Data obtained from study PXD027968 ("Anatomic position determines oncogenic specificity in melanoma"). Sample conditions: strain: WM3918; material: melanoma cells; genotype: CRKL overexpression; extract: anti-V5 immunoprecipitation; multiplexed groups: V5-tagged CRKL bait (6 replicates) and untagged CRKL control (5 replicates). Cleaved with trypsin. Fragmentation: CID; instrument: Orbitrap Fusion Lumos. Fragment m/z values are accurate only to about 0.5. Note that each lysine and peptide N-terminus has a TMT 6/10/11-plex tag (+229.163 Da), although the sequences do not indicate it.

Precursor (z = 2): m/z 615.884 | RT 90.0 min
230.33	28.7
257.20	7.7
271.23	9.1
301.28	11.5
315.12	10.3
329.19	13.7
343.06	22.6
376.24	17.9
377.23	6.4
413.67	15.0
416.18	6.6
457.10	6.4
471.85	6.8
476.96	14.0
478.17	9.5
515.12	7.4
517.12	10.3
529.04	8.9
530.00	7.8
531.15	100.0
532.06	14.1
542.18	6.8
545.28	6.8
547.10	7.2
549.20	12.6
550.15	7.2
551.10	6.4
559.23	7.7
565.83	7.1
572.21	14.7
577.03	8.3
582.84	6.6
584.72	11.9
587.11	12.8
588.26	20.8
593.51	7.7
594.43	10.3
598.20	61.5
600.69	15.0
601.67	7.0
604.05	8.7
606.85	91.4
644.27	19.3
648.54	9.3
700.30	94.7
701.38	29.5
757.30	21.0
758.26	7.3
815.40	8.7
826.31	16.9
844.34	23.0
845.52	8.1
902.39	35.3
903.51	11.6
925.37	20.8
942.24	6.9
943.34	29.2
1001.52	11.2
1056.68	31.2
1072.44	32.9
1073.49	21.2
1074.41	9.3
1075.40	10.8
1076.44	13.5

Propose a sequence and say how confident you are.
VSDLISVLR
ID confidence: high
Next best: nothing close

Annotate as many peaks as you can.
b1 = 329.19 | b2 = 416.18 | y4-NH3 = 457.10 | b3 = 531.15 | b3 M+1 = 532.06 | y5 = 587.11 | p-H2O++ = 606.85 | b4 = 644.27 | y6 = 700.30 | y6 M+1 = 701.38 | b5 = 757.30 | b5 M+1 = 758.26 | y7 = 815.40 | b6-H2O = 826.31 | b6 = 844.34 | b6 M+1 = 845.52 | y8 = 902.39 | y8 M+1 = 903.51 | b7-H2O = 925.37 | b7 = 943.34 | b8 = 1056.68

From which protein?
Probable ATP-dependent RNA helicase DDX5 (DDX5, P17844), residues 453 to 461.

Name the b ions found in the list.
b1, b2, b3, b4, b5, b6, b7 and b8.

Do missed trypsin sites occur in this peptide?
None.

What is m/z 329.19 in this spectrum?
m/z 329.19 is identified as b1, representing the first residue (V), charge 1+.